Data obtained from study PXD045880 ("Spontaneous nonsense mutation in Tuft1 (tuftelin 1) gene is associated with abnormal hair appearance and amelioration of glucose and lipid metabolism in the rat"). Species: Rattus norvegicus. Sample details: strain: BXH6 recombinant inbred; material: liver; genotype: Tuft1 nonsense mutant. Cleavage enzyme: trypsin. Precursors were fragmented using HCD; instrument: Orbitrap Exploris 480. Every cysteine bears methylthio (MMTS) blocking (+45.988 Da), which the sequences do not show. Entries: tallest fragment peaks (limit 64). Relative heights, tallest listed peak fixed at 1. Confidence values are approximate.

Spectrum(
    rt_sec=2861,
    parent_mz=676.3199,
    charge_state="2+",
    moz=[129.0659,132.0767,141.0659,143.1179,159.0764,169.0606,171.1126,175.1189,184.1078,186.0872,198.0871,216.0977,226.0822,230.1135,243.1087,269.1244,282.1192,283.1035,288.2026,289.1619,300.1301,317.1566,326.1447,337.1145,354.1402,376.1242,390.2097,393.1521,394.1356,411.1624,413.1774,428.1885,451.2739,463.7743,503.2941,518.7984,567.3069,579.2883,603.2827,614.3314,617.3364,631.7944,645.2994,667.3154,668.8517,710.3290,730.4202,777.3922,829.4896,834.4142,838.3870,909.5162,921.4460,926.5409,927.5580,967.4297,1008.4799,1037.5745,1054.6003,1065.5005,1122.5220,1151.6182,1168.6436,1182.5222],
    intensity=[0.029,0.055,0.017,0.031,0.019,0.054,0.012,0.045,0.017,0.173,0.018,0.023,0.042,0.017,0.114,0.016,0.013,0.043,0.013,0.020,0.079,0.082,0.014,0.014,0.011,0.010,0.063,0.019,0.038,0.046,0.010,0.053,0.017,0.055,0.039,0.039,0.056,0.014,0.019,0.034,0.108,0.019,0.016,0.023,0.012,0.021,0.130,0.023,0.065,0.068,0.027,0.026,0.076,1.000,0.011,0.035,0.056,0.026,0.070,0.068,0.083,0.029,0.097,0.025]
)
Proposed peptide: AGTGGSSGYYYLR - 99%
Modifications: none
Calculated mass: 1350.6204 Da
Mass error: +3.6 ppm
Intensity explained: 17%
Observed mass: 1350.625 Da
Stretches of unproven order: A1-G2
Fragment matches: 129.0659 (b2), 175.1189 (y1), 230.1135 (b3), 269.1244 (b4-H2O), 288.2026 (y2), 326.1447 (b5-H2O), 413.1774 (b6-H2O), 603.2827 (y11-H2O++), 614.3314 (y4), 631.7944 (y12-H2O++), 667.3154 (p-H2O++), 777.3922 (y5), 834.4142 (y6), 921.4460 (y7), 1008.4799 (y8), 1065.5005 (y9), 1122.5220 (y10)